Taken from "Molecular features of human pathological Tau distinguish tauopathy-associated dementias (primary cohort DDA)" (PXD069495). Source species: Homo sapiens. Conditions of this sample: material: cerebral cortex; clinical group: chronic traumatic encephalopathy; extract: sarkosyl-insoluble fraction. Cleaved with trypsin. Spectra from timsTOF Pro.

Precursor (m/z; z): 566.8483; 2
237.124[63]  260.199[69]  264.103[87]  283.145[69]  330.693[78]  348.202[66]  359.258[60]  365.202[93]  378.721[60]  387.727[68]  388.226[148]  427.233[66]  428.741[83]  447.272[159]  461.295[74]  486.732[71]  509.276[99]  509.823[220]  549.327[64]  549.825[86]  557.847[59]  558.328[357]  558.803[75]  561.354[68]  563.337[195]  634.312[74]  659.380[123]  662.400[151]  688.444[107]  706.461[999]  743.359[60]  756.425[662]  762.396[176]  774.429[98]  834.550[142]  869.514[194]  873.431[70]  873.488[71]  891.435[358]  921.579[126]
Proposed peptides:
1) NPSKPLHVIK - very high, 99%
Modifications: none
Formula: C52H89N15O13
Monoisotopic mass: 1131.6764 Da
Error: +5.0 ppm
Intensity explained: 55%
Backbone bonds with an ion: 6 of 9
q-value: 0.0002
Protein's organism: Homo sapiens
Termini: one end was not made by the enzyme
Order not shown by the fragments: P5-H7, I9-K10
Annotation: 706.461 y6, 756.425 b7-H2O, 558.328 precursor-NH3^2, 509.823 y9^2, 447.272 internal PLHV, 834.550 y7, 921.579 y8, 774.429 b7, 428.741 b8-NH3^2, 461.295 y8^2, 873.488 b8, 260.199 y2, 348.202 internal PLH, 427.233 b4, 557.847 precursor-H2O^2